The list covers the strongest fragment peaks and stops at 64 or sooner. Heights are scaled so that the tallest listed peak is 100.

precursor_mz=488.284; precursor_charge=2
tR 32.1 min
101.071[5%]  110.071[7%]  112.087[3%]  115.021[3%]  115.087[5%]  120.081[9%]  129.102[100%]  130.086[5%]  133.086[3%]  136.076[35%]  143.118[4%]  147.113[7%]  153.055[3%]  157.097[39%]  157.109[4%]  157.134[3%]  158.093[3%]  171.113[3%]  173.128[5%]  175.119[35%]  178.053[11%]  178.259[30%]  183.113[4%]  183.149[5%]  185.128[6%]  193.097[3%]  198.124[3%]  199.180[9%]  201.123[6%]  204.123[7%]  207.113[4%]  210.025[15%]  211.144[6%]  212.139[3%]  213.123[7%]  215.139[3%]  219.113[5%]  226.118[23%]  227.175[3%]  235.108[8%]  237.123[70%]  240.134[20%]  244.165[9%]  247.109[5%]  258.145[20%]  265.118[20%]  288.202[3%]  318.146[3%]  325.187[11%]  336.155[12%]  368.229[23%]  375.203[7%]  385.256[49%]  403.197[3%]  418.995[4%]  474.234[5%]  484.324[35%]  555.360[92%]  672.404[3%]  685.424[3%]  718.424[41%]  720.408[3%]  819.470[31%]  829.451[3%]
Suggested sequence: GVTYAVPLR (very high)
Elemental formula: C45H74N12O12 | Monoisotopic mass: 974.5549 Da | Share of listed intensity explained: 76% | Backbone bonds with an ion: 7 of 8 | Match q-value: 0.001 | Precursor neutral mass: 974.553 Da
Annotation:
101.071[5%](unassigned)  110.071[7%](unassigned)  112.087[3%](imm. R-NH3)  115.021[3%](unassigned)  115.087[5%](unassigned)  120.081[9%](unassigned)  129.102[100%](a2+)  130.086[5%](unassigned)  133.086[3%](unassigned)  136.076[35%](imm. Y)  143.118[4%](internal AV-CO)  147.113[7%](unassigned)  153.055[3%](unassigned)  157.097[39%](b2+)  157.109[4%](y1-H2O+)  157.134[3%](unassigned)  158.093[3%](y1-NH3+)  171.113[3%](internal AV)  173.128[5%](internal VT-CO)  175.119[35%](y1+)  178.053[11%](unassigned)  178.259[30%](unassigned)  183.113[4%](internal VT-H2O)  183.149[5%](internal PL-CO)  185.128[6%](unassigned)  193.097[3%](unassigned)  198.124[3%](unassigned)  199.180[9%](unassigned)  201.123[6%](internal VT)  204.123[7%](unassigned)  207.113[4%](internal YA-CO)  210.025[15%](unassigned)  211.144[6%](internal PL)  212.139[3%](unassigned)  213.123[7%](unassigned)  215.139[3%](unassigned)  219.113[5%](unassigned)  226.118[23%](unassigned)  227.175[3%](unassigned)  235.108[8%](internal YA)  237.123[70%](internal TY-CO)  240.134[20%](b3-H2O+)  244.165[9%](unassigned)  247.109[5%](internal TY-H2O)  258.145[20%](b3+)  265.118[20%](internal TY)  288.202[3%](y2+)  318.146[3%](internal TYA-H2O)  325.187[11%](unassigned)  336.155[12%](internal TYA)  368.229[23%](y3-NH3+)  375.203[7%](unassigned)  385.256[49%](y3+)  403.197[3%](b4-H2O+)  418.995[4%](unassigned)  474.234[5%](b5-H2O+)  484.324[35%](y4+)  555.360[92%](y5+)  672.404[3%](unassigned)  685.424[3%](unassigned)  718.424[41%](y6+)  720.408[3%](unassigned)  819.470[31%](y7+)  829.451[3%](unassigned)

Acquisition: Digest: trypsin. MS/MS on Orbitrap Fusion Lumos, fragmentation by HCD.